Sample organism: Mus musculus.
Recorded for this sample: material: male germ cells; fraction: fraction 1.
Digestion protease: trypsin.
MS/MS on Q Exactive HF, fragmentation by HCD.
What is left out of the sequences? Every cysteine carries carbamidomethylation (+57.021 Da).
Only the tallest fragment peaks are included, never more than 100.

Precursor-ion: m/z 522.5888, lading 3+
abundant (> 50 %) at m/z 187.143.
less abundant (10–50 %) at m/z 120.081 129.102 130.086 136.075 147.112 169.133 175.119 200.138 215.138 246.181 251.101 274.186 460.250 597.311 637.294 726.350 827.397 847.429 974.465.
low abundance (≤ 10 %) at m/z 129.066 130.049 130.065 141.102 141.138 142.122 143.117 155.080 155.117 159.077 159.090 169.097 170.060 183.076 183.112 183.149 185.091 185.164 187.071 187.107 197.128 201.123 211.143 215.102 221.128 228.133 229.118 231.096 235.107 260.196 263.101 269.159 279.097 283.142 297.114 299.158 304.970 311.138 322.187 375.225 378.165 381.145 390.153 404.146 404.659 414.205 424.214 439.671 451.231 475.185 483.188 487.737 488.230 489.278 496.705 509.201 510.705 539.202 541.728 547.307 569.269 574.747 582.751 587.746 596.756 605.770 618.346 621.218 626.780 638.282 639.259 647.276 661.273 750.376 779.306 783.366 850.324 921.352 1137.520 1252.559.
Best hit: TLVDYFTEHGEVR (prob. 99%)
Mods: none; Formula: C70H104N18O23; Bonds covered: 10 of 12; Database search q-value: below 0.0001; Protein: DNA-binding protein SMUBP-2 (Ighmbp2, P40694)
Explained peaks:
Imm-F 120.081
Imm-Y 136.075
internal GE-CO 159.077
y1+ 175.119
internal GE 187.071
internal VD-CO 187.107
a2+ 187.143
b2-H2O+ 197.128
internal EV-CO 201.123
internal VD 215.102
b2+ 215.138
internal EV 229.118
internal TE 231.096
internal DY-CO 251.101
y2+ 274.186
internal DY 279.097
internal YF-CO 283.142
y5++ 299.158
internal YF 311.138
internal VDY 378.165
y7++ 414.205
y4+ 460.250
y8++ 487.737
y9++ 569.269
y5+ 597.311
y10++ 626.780
y6+ 726.350
y7+ 827.397
y8+ 974.465
y9+ 1137.520
y10+ 1252.559